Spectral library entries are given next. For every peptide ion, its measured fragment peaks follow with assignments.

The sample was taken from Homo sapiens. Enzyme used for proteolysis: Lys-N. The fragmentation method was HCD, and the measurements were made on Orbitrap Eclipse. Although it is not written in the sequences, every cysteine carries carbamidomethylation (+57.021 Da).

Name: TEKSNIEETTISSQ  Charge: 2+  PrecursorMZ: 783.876
147.076  1.00 y1
234.108  0.53 y2
321.138  0.31 y3
673.348  0.29 b6
130.049  0.26 y1-NH3
1115.525  0.19 b10-H2O
549.260  0.18
129.102  0.17
931.434  0.14 b8
1228.606  0.14 b11-H2O
217.082  0.13 y2-NH3
558.264  0.13 b10-H2O^2
1133.536  0.12 b10
1032.474  0.12 b9
303.130  0.12 y3-H2O
216.098  0.12 y2-H2O
229.042  0.11
466.222  0.11 b8^2
1014.474  0.10 b9-H2O
229.013  0.10
719.406  0.09
802.394  0.09 b7
285.119  0.08
429.192  0.08 b4-NH3
903.455  0.08
1079.501  0.08
1134.523  0.07
199.071  0.07
765.394  0.07
514.740  0.07
434.232  0.07 y4
701.343  0.07
467.216  0.06
516.736  0.06 b9^2
491.272  0.06
556.264  0.05
206.387  0.05
223.756  0.05
236.338  0.05
Estimated confidence: 0.99

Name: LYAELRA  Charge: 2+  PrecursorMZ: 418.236
559.317  1.00 y5
136.075  0.68 Y immonium
722.379  0.50 y6
249.159  0.47 a2
359.240  0.23 y3
488.281  0.21 y4
229.025  0.14
277.154  0.08 b2
503.070  0.07
120.081  0.06
219.303  0.06
391.532  0.06
231.951  0.06
224.909  0.05
785.392  0.05
162.739  0.05
Estimated confidence: 0.99

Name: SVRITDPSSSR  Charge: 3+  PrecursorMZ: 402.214
672.365  1.00 b6
533.267  0.64 y5
436.214  0.64 y4
129.102  0.53
473.234  0.50
267.137  0.39 y5^2
323.908  0.31
159.112  0.31 a2
349.183  0.27 y3
486.269  0.20 int(RITD)
136.076  0.19
323.951  0.18
175.119  0.17 y1
229.028  0.16
263.947  0.15
515.257  0.15 y5-H2O
343.207  0.15 b3
120.080  0.14
446.199  0.13
229.963  0.13
529.780  0.13
456.289  0.12 b4
214.651  0.11
549.270  0.10
509.762  0.09 y9^2
262.150  0.09 y2
407.762  0.08
187.106  0.08 b2
674.387  0.08
600.387  0.08
510.272  0.08
336.689  0.08 b6^2
197.165  0.08
442.781  0.07
345.185  0.07
468.260  0.07
521.263  0.06
141.103  0.06
539.331  0.06 b5-H2O
245.936  0.06
500.304  0.05
501.272  0.05
448.270  0.05
215.144  0.05
215.180  0.05
Estimated confidence: 0.99